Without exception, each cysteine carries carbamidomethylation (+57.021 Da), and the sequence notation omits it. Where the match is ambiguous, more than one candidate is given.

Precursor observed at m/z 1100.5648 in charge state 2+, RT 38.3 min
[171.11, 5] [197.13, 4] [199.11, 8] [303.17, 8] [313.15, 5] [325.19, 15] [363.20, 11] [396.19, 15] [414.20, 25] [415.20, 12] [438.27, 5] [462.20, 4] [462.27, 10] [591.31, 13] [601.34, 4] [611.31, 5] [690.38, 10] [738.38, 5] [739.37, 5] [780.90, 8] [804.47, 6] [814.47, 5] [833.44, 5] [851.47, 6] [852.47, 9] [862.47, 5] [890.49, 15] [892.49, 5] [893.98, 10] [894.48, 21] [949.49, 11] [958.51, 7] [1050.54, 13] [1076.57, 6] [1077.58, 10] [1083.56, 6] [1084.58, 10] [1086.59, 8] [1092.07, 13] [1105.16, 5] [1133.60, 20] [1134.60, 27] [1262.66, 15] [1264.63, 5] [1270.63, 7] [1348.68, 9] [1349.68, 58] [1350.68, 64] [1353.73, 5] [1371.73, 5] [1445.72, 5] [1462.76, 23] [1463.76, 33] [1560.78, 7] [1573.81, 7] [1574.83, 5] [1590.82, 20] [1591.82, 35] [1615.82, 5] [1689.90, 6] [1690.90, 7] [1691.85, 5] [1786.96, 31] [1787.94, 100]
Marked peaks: y12+i at 1350.68, y12 at 1349.68, b15-18 at 1591.82, y13+i at 1463.76, y16 at 1786.96, y10+i at 1134.60, b4 at 414.20, y13 at 1462.76, y10 at 1133.60, y14 at 1590.82, y8 at 890.49, internal QPV at 325.19, y11 at 1262.66, b4-18 at 396.19, y5 at 591.31, y3 at 363.20, y17-17^2 at 949.49, y6 at 690.38, y4 at 462.27, y16^2 at 893.98, b2 at 199.11, y15+i at 1690.90, y14-17 at 1573.81, b8 at 851.47, y15 at 1689.90, y9 at 1076.57, internal PVQI at 438.27, internal PSQ at 313.15, b7 at 738.38, a2 at 171.11, y13-17 at 1445.72
Best match: TPSQPVQISQ(deam)GWSIVEVTSR
Confidence: 98%
PTMs: deamidation on Q10 | Elemental formula: C96H154N26O33 | Precursor error: -1.0 ppm | Bond coverage: 14 of 19 | From protein: Foldase protein PrsA (prsA, A0A0D8FUV8) | Protein positions: 244-263 | Precursor neutral mass: 2199.115 Da | Stretches of unproven order: T1-P2, S3-Q4, S13-I14, T18-R20

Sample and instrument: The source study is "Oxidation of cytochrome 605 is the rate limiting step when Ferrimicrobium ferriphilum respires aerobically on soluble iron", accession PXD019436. Taxon: Ferrimicrobium acidiphilum DSM 19497. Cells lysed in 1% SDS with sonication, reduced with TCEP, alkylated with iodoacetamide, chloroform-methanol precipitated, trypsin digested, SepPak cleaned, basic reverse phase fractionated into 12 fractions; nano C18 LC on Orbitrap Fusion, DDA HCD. Sample details: strain: DSM 19497; material: cells. Protease: trypsin. Peptides were fragmented with HCD and the spectra were recorded on Orbitrap Fusion.